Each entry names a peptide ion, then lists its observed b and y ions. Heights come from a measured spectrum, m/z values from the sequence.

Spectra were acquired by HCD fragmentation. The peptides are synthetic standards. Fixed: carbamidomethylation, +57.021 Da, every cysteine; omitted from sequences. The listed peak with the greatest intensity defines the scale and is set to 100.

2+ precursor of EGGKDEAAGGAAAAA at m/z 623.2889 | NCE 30
1085.486: 11 "b13"; 1014.449: 16 "b12"; 943.412: 19 "b11"; 872.374: 14 "b10"; 815.353: 4 "b9"
758.332: 12 "b8"; 687.294: 6 "b7"; 616.257: 3 "b6"; 578.765: 2 "b14^2+"; 543.247: 18 "b13^2+"
507.728: 69 "b12^2+"; 487.215: 3 "b5"; 472.209: 100 "b11^2+"; 436.691: 28 "b10^2+"; 408.180: 3 "b9^2+"
372.188: 1 "b4"; 303.166: 3 "y4"; 232.129: 8 "y3"; 187.071: 1 "b2"; 161.092: 27 "y2"

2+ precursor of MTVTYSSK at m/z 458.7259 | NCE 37
785.404: 30 "y7"; 684.356: 40 "y6"; 585.288: 79 "y5"; 484.240: 52 "y4"; 433.212: 3 "b4"
321.177: 100 "y3"; 234.145: 55 "y2"; 233.095: 28 "b2"; 147.113: 26 "y1"

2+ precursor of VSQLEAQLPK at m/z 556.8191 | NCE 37
1013.563: 9 "y9"; 926.531: 5 "y8"; 798.472: 35 "y7"; 685.388: 37 "y6"; 556.345: 29 "y5"
485.308: 7 "y4"; 428.250: 2 "b4"; 357.250: 24 "y3"; 343.198: 4 "y6^2+"; 315.166: 8 "b3"
244.166: 100 "y2"; 187.108: 12 "b2"; 147.113: 16 "y1"

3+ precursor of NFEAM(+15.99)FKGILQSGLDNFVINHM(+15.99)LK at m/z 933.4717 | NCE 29
1744.905: 6 "y15"; 1667.810: 6 "b15"; 1503.762: 14 "y13"; 1416.730: 14 "y12"; 1359.709: 9 "y11"
1342.682: 9 "y23^2+"; 1270.109: 11 "b22^2+"; 1269.148: 6 "y22^2+"; 1246.625: 34 "y10"; 1204.627: 14 "y21^2+"
1167.587: 29 "b10"; 1131.598: 34 "y9"; 1095.591: 11 "y19^2+"; 1054.503: 37 "b9"; 1022.056: 6 "y18^2+"
1017.555: 23 "y8"; 964.964: 23 "b17^2+"; 958.009: 11 "y17^2+"; 941.419: 20 "b8"; 884.397: 11 "b7"
872.956: 6 "y15^2+"; 870.487: 77 "y7"; 816.414: 6 "y14^2+"; 771.418: 89 "y6"; 756.302: 9 "b6"
752.385: 20 "y13^2+"; 708.869: 9 "y12^2+"; 680.358: 14 "y11^2+"; 658.334: 71 "y5"; 648.326: 6 "b11^2+"
623.816: 11 "y10^2+"; 609.234: 14 "b5"; 566.303: 26 "y9^2+"; 544.291: 37 "y4"; 509.281: 14 "y8^2+"
462.198: 23 "b4"; 435.747: 9 "y7^2+"; 407.232: 31 "y3"; 391.161: 60 "b3"; 386.213: 9 "y6^2+"
262.119: 100 "b2"; 260.197: 11 "y2"; 147.113: 23 "y1"

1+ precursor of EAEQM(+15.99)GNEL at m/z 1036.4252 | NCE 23
905.331: 100 "b8"; 836.345: 27 "y7"; 776.288: 25 "b7"; 707.303: 40 "y6"; 662.245: 14 "b6"
605.224: 38 "b5"; 579.244: 47 "y5"

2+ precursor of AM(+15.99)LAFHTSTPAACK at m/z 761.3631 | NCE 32
1375.613: 3 "b13"; 1303.646: 9 "y12"; 1215.583: 15 "b12"; 1190.562: 19 "y11"; 1144.546: 9 "b11"
1119.525: 40 "y10"; 976.456: 15 "b9"; 972.457: 60 "y9"; 875.408: 4 "b8"; 835.398: 61 "y8"
788.376: 11 "b7"; 734.350: 37 "y7"; 725.844: 4 "y13^2+"; 687.328: 17 "b6"; 652.327: 21 "y12^2+"
647.318: 18 "y6"; 595.785: 11 "y11^2+"; 572.776: 3 "b11^2+"; 560.266: 12 "y10^2+"; 550.269: 8 "b5"
546.270: 100 "y5"; 537.258: 3 "b10^2+"; 486.732: 20 "y9^2+"; 449.218: 9 "y4"; 403.201: 26 "b4"
378.181: 35 "y3"; 332.164: 67 "b3"; 307.143: 97 "y2"; 219.080: 73 "b2"; 147.113: 37 "y1"

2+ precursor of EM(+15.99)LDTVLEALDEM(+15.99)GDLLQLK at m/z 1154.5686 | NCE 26
1603.825: 68 "y14"; 1490.741: 59 "y13"; 1361.698: 99 "y12"; 1290.661: 88 "y11"; 1246.587: 43 "b11"
1177.577: 100 "y10"; 1131.560: 44 "b10"; 1062.550: 62 "y9"; 1018.476: 65 "b9"; 947.439: 54 "b8"
933.507: 12 "y8"; 818.396: 43 "b7"; 786.472: 35 "y7"; 705.312: 67 "b6"; 614.424: 15 "y5"
606.244: 12 "b5"; 505.196: 9 "b4"; 501.340: 36 "y4"; 390.169: 11 "b3"; 388.255: 94 "y3"
277.085: 13 "b2"; 260.197: 79 "y2"; 147.113: 9 "y1"

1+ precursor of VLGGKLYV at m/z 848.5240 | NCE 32
749.456: 7 "y7"; 731.445: 42 "b7"; 636.372: 13 "y6"; 579.350: 4 "y5"; 568.382: 100 "b6"
522.329: 9 "y4"; 455.298: 49 "b5"; 394.234: 1 "y3"; 327.203: 15 "b4"; 281.150: 3 "y2"
270.181: 7 "b3"; 213.160: 18 "b2"

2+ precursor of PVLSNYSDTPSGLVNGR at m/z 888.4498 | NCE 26
1579.771: 38 "y15"; 1466.687: 62 "y14"; 1379.655: 31 "y13"; 1265.612: 46 "y12"; 1102.549: 100 "y11"
1015.517: 31 "y10"; 977.457: 23 "b9"; 900.490: 54 "y9"; 876.410: 23 "b8"; 799.442: 100 "y8"
790.389: 23 "y15^2+"; 674.351: 23 "b6"; 615.357: 8 "y6"; 511.287: 15 "b5"; 445.252: 23 "y4"
397.245: 15 "b4"; 346.183: 23 "y3"; 310.213: 38 "b3"; 232.140: 8 "y2"; 197.128: 54 "b2"

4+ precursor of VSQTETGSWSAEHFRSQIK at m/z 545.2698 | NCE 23
932.453: 7 "y16^2+"; 881.929: 3 "y15^2+"; 817.408: 9 "y14^2+"; 766.884: 8 "y13^2+"; 738.373: 6 "y12^2+"
703.326: 2 "b7"; 694.857: 13 "y11^2+"; 693.668: 9 "y18^3+"; 664.657: 7 "y17^3+"; 621.971: 8 "y16^3+"
601.817: 25 "y10^2+"; 558.301: 9 "y9^2+"; 545.274: 100 "y14^3+"; 511.592: 2 "y13^3+"; 492.585: 3 "y12^3+"
463.574: 4 "y11^3+"; 416.214: 1 "b4"; 401.547: 2 "y10^3+"; 187.108: 8 "b2"

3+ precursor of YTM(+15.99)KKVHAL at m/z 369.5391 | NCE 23
695.456: 6 "y6"; 567.361: 2 "y5"; 488.258: 28 "b8^2+"; 472.273: 100 "y8^2+"; 452.739: 19 "b7^2+"
439.266: 3 "y4"; 421.749: 16 "y7^2+"; 340.198: 3 "y3"; 265.118: 4 "b2"; 203.139: 12 "y2"
132.102: 13 "y1"

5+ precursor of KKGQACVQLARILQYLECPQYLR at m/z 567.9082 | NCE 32
1000.559: 13 "b17^2+"; 965.451: 10 "y7"; 936.038: 18 "b16^2+"; 879.496: 70 "b15^2+"; 836.408: 16 "y6"
797.964: 100 "b14^2+"; 772.413: 3 "b7"; 733.935: 27 "b13^2+"; 677.393: 40 "b12^2+"; 676.378: 97 "y5"
673.345: 3 "b6"; 667.375: 2 "b17^3+"; 624.361: 2 "b16^3+"; 620.851: 4 "b11^2+"; 586.666: 13 "b15^3+"
579.325: 23 "y4"; 532.312: 64 "b14^3+"; 513.314: 2 "b5"; 507.282: 5 "b9^2+"; 489.626: 10 "b13^3+"
451.931: 6 "b12^3+"; 451.266: 46 "y3"; 450.740: 8 "b8^2+"; 418.708: 12 "y6^2+"; 414.236: 3 "b11^3+"
386.710: 4 "b7^2+"; 338.692: 58 "y5^2+"; 337.176: 2 "b6^2+"; 288.203: 12 "y2"; 257.197: 2 "b2"
175.119: 16 "y1"; 129.102: 7 "b2^2+"

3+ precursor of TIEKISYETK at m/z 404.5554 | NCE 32
997.520: 11 "y8"; 868.477: 20 "y7"; 740.383: 93 "y6"; 627.298: 100 "y5"; 540.266: 23 "y4"
434.742: 20 "y7^2+"; 377.203: 15 "y3"; 248.160: 94 "y2"; 215.139: 39 "b2"; 147.113: 31 "y1"

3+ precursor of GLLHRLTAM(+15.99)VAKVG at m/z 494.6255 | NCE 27
1179.667: 10 "b11"; 1009.561: 14 "b9"; 691.381: 6 "y7"; 656.382: 95 "y12^2+"; 654.384: 22 "b12^2+"
620.344: 11 "y6"; 599.840: 100 "y11^2+"; 590.337: 52 "b11^2+"; 554.818: 35 "b10^2+"; 531.310: 22 "y10^2+"
505.284: 47 "b9^2+"; 431.767: 17 "b8^2+"; 421.256: 14 "b4"; 396.248: 17 "b7^2+"; 374.240: 18 "y4"
345.724: 14 "b6^2+"; 303.203: 13 "y3"; 289.182: 16 "b5^2+"; 284.197: 13 "b3"; 175.108: 41 "y2"
171.113: 39 "b2"